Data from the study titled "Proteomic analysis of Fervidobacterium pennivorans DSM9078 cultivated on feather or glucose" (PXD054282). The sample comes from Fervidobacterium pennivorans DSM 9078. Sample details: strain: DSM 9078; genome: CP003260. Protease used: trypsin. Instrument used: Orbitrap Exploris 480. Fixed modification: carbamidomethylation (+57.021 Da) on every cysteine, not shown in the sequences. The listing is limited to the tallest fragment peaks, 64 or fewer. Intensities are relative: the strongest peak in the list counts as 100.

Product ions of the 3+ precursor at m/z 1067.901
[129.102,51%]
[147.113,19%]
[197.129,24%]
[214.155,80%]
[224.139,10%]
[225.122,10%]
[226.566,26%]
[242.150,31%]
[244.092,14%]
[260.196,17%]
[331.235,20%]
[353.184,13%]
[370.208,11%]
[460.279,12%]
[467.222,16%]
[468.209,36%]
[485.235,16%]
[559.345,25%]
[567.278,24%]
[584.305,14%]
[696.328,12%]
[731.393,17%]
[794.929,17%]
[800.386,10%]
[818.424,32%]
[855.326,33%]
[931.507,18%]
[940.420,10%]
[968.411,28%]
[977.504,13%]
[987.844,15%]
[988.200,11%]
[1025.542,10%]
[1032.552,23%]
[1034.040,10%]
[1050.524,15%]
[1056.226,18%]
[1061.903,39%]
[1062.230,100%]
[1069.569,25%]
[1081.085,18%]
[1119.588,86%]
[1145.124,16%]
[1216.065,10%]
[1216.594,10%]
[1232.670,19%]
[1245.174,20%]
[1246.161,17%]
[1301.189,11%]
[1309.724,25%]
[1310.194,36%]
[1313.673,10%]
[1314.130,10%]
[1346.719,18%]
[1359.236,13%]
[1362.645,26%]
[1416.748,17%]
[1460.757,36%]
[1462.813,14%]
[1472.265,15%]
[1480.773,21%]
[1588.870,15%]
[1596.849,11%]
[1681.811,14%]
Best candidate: QIQDVESLKSEVTGVKNNISTLSGDVEALK - 0.99
Mods: none | Share of listed intensity explained: 70% | Backbone bonds with an ion: 21 of 29 | From protein: S-layer protein (Ferpe_1133, H9UCJ1) | Taxon: Fervidobacterium pennivorans | Neutral mass: 3200.681 Da | Stretches of unproven order: Q1-I2, K9-V15, G24-D25
Fragment assignments: 129.102 = y(1)-H2O | 147.113 = y(1) | 214.155 = a(2) | 224.139 = b(2)-H2O | 225.122 = b(2)-NH3 | 242.150 = b(2) | 244.092 = internal QD | 260.196 = y(2) | 331.235 = y(3) | 353.184 = b(3)-NH3 | 370.208 = b(3) | 460.279 = y(4) | 467.222 = b(4)-H2O | 468.209 = b(4)-NH3 | 485.235 = b(4) | 559.345 = y(5) | 567.278 = b(5)-NH3 | 584.305 = b(5) | 696.328 = b(6)-NH3 | 731.393 = y(7) | 794.929 = y(15)(2+) | 800.386 = b(7) | 818.424 = y(8) | 931.507 = y(9) | 1032.552 = y(10) | 1061.903 = precursor-H2O(3+) | 1062.230 = precursor-NH3(3+) | 1119.588 = y(11) | 1145.124 = y(22)(2+) | 1232.670 = y(12) | 1245.174 = y(24)(2+) | 1301.189 = y(25)-NH3(2+) | 1313.673 = b(25)-NH3(2+) | 1346.719 = y(13) | 1359.236 = y(26)(2+) | 1416.748 = y(27)(2+) | 1460.757 = y(14) | 1472.265 = y(28)-NH3(2+) | 1480.773 = y(28)(2+) | 1588.870 = y(15)